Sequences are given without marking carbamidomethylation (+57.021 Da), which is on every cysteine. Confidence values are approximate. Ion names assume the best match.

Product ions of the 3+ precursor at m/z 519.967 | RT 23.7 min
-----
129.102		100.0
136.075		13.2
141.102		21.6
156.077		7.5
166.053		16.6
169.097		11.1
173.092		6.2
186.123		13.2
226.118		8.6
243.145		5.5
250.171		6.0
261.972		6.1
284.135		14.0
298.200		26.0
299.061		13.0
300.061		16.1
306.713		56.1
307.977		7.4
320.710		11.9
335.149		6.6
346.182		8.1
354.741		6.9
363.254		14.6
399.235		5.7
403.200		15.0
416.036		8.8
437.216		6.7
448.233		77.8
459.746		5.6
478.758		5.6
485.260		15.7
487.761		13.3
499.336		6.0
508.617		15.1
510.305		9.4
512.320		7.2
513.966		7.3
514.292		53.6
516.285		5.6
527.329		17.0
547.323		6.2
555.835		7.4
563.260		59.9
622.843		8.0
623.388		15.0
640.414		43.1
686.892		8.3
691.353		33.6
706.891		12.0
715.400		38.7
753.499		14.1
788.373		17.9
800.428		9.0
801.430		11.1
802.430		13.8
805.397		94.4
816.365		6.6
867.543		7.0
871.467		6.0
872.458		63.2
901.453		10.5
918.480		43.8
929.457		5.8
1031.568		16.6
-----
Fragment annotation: 335.149 (y2 +RC), 448.233 (y3 +I), 563.260 (y4 +D), 691.353 (y5 +K), 346.182 (y5 2+), 805.397 (y6 +N), 403.200 (y6 2+), 918.480 (y7 +I), 459.746 (y7 2+), 1031.568 (y8 +L), 516.285 (y8 2+), 622.843 (y10 2+ +NV), 686.892 (y11 2+ +K), 715.400 (y12 2+ +G), 186.123 (b2 +KG), 527.329 (b5 +KNV), 640.414 (b6 +L), 320.710 (b6 2+), 753.499 (b7 +I), 867.543 (b8 +N), 555.835 (b10 2+ +KD), 788.373 (y6-NH3), 901.453 (y7-NH3), 706.891 (y12-NH3 2+), 169.097 (b2-NH3), 510.305 (b5-NH3), 623.388 (b6-NH3), 547.323 (b10-NH3 2+), 499.336 (a5), 513.966 (precursor-H2O 3+), 514.292 (precursor-NH3 3+), 243.145 (internal KN), 399.235 (internal GKNV)
Best match: KGKNVLINKDIRC - confident, 99%
Modifications: only the fixed ones
Matched intensity: 57%
Bonds covered: 10 of 12
Source protein: Calreticulin (CALR, P27797)
Location: 151-163
Precursor neutral mass: 1556.879 Da
Residues the ladder does not order: N4-V5, R12-C13

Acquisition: Source organism: Homo sapiens. Sample conditions: material: frontal cortex; clinical group: Alzheimer's disease. Proteolysis: Lys-N. Instrument: Orbitrap Eclipse, HCD.